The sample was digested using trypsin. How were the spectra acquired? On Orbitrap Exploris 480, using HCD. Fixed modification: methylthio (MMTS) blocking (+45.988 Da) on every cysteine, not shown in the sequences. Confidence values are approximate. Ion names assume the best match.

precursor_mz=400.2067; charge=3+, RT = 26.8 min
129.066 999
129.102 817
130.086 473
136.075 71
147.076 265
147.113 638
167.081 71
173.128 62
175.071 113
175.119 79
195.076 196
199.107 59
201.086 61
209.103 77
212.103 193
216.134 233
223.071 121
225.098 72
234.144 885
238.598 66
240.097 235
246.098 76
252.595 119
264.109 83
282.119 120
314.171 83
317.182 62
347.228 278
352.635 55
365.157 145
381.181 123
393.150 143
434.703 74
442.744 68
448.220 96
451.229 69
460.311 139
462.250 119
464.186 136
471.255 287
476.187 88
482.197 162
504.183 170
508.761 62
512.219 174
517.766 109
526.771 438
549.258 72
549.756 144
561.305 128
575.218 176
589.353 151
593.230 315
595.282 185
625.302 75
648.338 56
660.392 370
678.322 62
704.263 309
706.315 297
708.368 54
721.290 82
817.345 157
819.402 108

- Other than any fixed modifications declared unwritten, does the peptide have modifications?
  No.

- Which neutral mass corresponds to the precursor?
  1197.598 Da [(m/z − 1.00728) × 3].

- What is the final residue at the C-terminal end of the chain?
  K (lysine).

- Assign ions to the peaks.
  147.113 (y1) | 234.144 (y2) | 347.228 (y3) | 460.311 (y4) | 589.353 (y5) | 660.392 (y6) | 442.744 (y8 2+) | 471.255 (y9 2+) | 129.102 (y1-H2O) | 130.086 (y1-NH3) | 216.134 (y2-H2O) | 462.250 (y9-H2O 2+) | 526.771 (y10-NH3 2+) | 240.097 (b2-H2O) | 593.230 (b6-NH3) | 721.290 (b7-H2O) | 264.109 (int GSH-H2O) | 282.119 (int GSH) | 314.171 (int AEL) | 451.229 (int HAEL)

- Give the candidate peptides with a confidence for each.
  #1 EQGSHAELLSK	0.99

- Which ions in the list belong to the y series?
  y1, y2, y3, y4, y5, y6, y8 and y9.

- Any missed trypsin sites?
  No site was missed.

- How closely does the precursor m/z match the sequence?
  Calc. m/z 400.2069, error -0.6 ppm.

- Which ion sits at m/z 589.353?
  The ion at m/z 589.353 is y5, corresponding to the last 5 residues (ELLSK), charge 1+.